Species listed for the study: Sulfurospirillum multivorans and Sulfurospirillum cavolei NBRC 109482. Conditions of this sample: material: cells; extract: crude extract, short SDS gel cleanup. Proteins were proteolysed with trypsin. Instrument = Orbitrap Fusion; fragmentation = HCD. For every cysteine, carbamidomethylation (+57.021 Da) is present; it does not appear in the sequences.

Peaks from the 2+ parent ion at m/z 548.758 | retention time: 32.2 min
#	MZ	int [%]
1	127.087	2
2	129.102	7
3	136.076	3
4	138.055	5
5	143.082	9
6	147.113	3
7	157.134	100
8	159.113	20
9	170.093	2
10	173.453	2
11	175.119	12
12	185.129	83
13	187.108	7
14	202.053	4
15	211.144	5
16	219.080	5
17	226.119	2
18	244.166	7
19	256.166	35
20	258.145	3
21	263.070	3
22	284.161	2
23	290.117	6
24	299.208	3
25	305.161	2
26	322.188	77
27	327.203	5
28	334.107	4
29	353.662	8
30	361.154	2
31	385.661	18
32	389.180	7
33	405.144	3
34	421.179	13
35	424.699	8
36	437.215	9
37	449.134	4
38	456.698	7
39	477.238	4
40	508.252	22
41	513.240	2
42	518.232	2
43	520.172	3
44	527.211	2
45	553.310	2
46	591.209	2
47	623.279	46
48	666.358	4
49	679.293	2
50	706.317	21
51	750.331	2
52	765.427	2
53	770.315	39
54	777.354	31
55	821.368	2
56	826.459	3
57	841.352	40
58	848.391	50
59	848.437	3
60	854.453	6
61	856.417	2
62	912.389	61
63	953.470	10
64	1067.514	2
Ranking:
* ALAAM[+15.9949]DADFR (secure)
PTMs: oxidation on M5 | Chemical formula: C46H73N13O16S | Cleavages seen: 9 of 9 | Protein's organism: Sulfurospirillum multivorans | Neutral mass: 1095.501 Da
Assignments:
| m/z | ion |
|---|---|
| 143.082 | internal AA |
| 157.134 | a2+ |
| 175.119 | y1+ |
| 185.129 | b2+ |
| 219.080 | internal AM[+15.9949] |
| 256.166 | b3+ |
| 263.070 | internal M[+15.9949]D |
| 290.117 | internal AAM[+15.9949] |
| 299.208 | a4+ |
| 305.161 | y2-NH3+ |
| 322.188 | y2+ |
| 327.203 | b4+ |
| 334.107 | internal AM[+15.9949]D |
| 353.662 | y6-CH4SO++ |
| 385.661 | y6++ |
| 389.180 | y7-CH4SO++ |
| 405.144 | internal AAM[+15.9949]D |
| 421.179 | y7++ |
| 424.699 | y8-CH4SO++ |
| 437.215 | y3+ |
| 449.134 | internal M[+15.9949]DAD |
| 456.698 | y8++ |
| 508.252 | y4+ |
| 513.240 | y9++ |
| 623.279 | y5+ |
| 706.317 | y6-CH4SO+ |
| 770.315 | y6+ |
| 777.354 | y7-CH4SO+ |
| 841.352 | y7+ |
| 848.391 | y8-CH4SO+ |
| 912.389 | y8+ |